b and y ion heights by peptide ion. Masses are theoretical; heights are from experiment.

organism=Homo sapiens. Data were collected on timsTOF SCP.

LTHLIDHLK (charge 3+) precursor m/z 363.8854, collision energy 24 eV
352.20	593	b3
397.26	511	y3
438.26	999	y7++
512.28	774	y4
738.45	503	y6

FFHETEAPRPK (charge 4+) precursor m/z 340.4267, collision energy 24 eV
244.17	616	y2
400.27	999	y3
497.32	972	y4
568.36	508	y5
697.40	348	y6
798.45	589	y7

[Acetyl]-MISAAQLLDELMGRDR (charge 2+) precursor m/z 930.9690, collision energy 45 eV
374.17	583	b3
503.27	603	y4
516.25	958	b5
644.31	999	b6
757.39	728	b7
870.48	739	b8
876.44	937	y7
1104.55	822	y9

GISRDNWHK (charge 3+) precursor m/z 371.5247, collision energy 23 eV
284.17	235	y2
470.25	189	y3
471.73	999	y7++
528.27	309	y8++
529.27	321	b5
584.29	173	y4
699.32	251	y5

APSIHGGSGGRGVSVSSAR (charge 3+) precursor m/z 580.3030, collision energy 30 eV
369.21	449	b4
420.22	299	y4
506.27	167	b5
588.81	440	y13++
617.32	497	y14++
685.85	854	y15++
705.39	273	y7
742.39	827	y16++
762.41	233	y8
785.91	999	y17++
834.43	299	y18++

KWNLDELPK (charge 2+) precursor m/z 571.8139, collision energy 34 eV
244.17	563	y2
315.18	420	b2
357.25	560	y3
429.22	435	b3
486.29	225	y4
542.31	233	b4
601.32	350	y5
657.34	369	b5
714.40	431	y6
786.38	101	b6
828.45	999	y7
899.46	354	b7
1014.53	214	y8

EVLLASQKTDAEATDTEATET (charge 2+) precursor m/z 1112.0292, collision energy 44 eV
342.20	691	b3
350.16	713	y3
421.19	485	y4
455.29	999	b4
651.28	918	y6
938.39	485	y9
970.56	198	b9

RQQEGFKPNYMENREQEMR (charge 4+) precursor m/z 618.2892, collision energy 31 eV
306.16	220	y2
413.23	389	b3
437.73	999	b7++
481.73	749	y7++
486.26	823	b8++
542.27	191	b4
543.28	823	b9++
546.25	287	y8++
599.29	397	b5
611.77	698	y9++
693.30	889	y10++
746.36	419	b6
750.32	764	y11++
798.85	823	y12++
862.90	977	y13++
874.45	536	b7
964.94	948	y15++

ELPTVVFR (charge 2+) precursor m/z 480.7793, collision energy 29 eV
322.19	216	y2
421.26	715	y3
520.32	999	y4
540.30	541	b5
621.37	394	y5
718.42	389	y6

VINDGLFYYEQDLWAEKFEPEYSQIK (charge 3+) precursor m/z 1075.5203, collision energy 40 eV
327.20	398	b3
499.25	655	b5
612.34	385	b6
759.40	479	b7
1070.52	999	y17++
1152.05	547	y18++

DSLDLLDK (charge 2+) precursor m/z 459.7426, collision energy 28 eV
375.22	935	y3
431.18	815	b4
488.31	551	y4
603.33	999	y5
716.42	831	y6
803.45	719	y7

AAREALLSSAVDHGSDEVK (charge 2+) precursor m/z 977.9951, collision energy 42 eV
577.28	705	y5
725.43	999	b7
771.36	668	y7
812.46	257	b8
1056.50	441	y10
1069.60	360	b11
1143.53	698	y11
1184.63	345	b12
1230.56	500	y12

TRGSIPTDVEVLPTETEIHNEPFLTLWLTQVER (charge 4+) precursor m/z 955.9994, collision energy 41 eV
414.71	999	b8++
464.25	666	b9++
515.29	768	b5
528.77	734	b10++
531.29	170	y4
578.30	945	b11++
632.34	673	y5
634.85	816	b12++
713.39	394	b7
745.42	347	y6
751.92	625	y12++
828.42	455	b8
927.49	380	b9
931.50	605	y7
1044.58	503	y8
1056.53	918	b10
1113.58	279	y18++
1145.63	537	y9
1155.60	231	b11
1160.08	754	b21++
1228.63	489	y20++
1268.68	61	b12
1277.15	476	y21++
1383.23	415	y23++

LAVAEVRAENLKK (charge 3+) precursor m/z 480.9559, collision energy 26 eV
275.21	548	y2
284.20	316	b3
355.23	237	b4
388.29	251	y3
429.76	585	y7++
479.30	506	y8++
543.82	409	y9++
579.34	999	y10++
628.87	669	y11++
664.39	483	y12++